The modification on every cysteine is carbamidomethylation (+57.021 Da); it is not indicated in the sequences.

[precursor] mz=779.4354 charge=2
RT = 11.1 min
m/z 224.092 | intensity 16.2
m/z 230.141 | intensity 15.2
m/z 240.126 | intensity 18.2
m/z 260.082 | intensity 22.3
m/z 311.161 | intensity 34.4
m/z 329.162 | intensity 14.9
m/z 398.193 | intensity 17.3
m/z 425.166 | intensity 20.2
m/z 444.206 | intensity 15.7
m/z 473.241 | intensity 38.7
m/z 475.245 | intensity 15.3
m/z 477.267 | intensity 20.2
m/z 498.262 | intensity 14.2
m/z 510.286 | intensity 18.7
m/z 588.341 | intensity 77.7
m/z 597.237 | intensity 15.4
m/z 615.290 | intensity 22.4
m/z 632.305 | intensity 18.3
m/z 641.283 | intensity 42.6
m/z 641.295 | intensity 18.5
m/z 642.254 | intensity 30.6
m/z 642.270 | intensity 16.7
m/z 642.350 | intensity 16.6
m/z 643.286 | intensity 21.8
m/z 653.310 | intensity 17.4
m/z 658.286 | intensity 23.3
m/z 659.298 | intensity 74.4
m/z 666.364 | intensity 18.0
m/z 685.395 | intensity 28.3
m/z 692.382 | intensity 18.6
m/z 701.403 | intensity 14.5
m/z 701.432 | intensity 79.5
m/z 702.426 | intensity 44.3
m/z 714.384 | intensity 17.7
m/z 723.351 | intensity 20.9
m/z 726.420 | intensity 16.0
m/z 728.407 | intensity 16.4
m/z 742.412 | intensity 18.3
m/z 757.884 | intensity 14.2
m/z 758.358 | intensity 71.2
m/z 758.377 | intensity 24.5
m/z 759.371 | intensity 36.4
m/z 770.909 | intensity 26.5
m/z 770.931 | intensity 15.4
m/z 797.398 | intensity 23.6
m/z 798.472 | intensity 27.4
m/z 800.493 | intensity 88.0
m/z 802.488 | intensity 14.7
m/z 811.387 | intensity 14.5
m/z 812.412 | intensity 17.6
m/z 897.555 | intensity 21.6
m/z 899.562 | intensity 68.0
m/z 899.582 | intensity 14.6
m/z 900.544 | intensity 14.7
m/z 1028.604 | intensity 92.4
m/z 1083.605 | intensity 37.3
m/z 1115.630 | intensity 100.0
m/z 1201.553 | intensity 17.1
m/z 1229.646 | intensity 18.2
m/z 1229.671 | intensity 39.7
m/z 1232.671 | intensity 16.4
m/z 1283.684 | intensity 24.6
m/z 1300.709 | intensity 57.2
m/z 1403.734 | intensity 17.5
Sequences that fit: not identified
Precursor neutral mass: 1556.856 Da

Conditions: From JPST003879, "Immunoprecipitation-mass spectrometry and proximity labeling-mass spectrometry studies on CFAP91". The sample was obtained from Mus musculus. The study asks which proteins interact with or lie close to the radial spoke 3 protein CFAP91 in mouse testis and sperm. Testis lysates from wild-type mice and from Cfap91 knockout mice rescued with a CFAP91-BioID2-3xFLAG transgene were immunoprecipitated with anti-FLAG. Sperm from the same genotypes were biotin-labelled and streptavidin pull-downs were analysed by LC-MS/MS. The peptides come from proteins digested with trypsin.